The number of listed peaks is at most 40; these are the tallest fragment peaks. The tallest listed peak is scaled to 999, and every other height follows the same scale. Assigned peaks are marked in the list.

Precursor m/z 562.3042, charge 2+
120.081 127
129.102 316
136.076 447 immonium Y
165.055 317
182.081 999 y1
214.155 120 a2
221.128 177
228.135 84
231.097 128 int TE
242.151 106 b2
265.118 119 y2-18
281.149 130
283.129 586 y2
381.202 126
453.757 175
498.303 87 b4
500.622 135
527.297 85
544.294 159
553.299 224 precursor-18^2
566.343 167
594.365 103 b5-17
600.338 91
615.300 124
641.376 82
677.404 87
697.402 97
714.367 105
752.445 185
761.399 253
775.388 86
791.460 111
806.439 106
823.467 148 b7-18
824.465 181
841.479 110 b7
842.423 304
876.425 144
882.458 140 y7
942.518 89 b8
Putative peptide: QLKQLTETY
Probability correct: 0.99
Explained intensity: 46%
Bonds covered: 4 of 8
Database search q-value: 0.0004
Protein: Progesterone-induced-blocking factor 1 (PIBF1, Q8WXW3)
Position in protein: 218-226
Species: Homo sapiens

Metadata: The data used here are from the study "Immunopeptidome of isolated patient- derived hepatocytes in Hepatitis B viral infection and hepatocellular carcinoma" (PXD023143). This sample is of Homo sapiens origin. Conditions of this sample: extract: HLA-I bound peptides (immunoprecipitation). Data were acquired on peptides that had not been treated with a protease. Fragment spectra were generated by HCD and measured on Orbitrap Fusion Lumos.